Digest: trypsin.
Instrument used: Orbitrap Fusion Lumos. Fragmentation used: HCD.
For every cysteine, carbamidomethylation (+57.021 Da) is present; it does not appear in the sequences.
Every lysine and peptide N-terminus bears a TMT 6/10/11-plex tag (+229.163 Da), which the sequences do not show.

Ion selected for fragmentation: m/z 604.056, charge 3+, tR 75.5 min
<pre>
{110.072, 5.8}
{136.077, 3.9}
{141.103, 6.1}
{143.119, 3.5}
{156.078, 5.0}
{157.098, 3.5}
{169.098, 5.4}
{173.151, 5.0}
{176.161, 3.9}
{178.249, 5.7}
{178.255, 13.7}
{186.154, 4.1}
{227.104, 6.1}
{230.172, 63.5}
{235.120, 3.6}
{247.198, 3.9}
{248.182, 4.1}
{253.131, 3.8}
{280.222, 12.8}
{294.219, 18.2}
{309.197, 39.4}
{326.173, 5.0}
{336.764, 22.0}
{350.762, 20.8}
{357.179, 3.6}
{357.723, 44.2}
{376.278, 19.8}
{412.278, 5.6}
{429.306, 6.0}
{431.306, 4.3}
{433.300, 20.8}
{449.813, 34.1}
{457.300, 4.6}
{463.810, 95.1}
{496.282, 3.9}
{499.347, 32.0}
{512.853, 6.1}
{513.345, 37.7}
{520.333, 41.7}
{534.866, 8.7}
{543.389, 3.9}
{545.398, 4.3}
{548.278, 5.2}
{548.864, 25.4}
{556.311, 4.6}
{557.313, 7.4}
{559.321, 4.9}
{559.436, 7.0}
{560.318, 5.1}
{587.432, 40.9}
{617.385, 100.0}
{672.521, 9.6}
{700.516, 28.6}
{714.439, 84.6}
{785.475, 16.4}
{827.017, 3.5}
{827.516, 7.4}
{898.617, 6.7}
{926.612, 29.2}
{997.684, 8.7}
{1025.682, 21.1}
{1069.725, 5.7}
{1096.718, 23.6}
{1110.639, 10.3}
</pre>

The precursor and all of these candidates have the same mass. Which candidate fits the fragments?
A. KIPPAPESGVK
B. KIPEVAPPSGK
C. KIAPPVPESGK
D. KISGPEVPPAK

B, KIPEVAPPSGK. Matched ions (b and y): 6 for A, 19 for B, 8 for C and 6 for D.

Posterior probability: 99%
Peak assignments:
AP-CO internal	141.10
AP internal	169.10
PE internal	227.10
tag ion	230.17
b(1) 2+	294.22
y(4) 2+	309.20
PEV internal	326.17
b(2) 2+	350.76
y(5) 2+	357.72
y(1)	376.28
y(2)	433.30
b(4) 2+	463.81
b(5) 2+	513.35
y(3)	520.33
b(6) 2+	548.86
a(1)	559.44
b(1)	587.43
y(4)	617.39
a(2)	672.52
b(2)	700.52
y(5)	714.44
y(6)	785.48
a(4)	898.62
b(4)	926.61
a(5)	997.68
b(5)	1025.68
b(6)	1096.72
y(9)	1110.64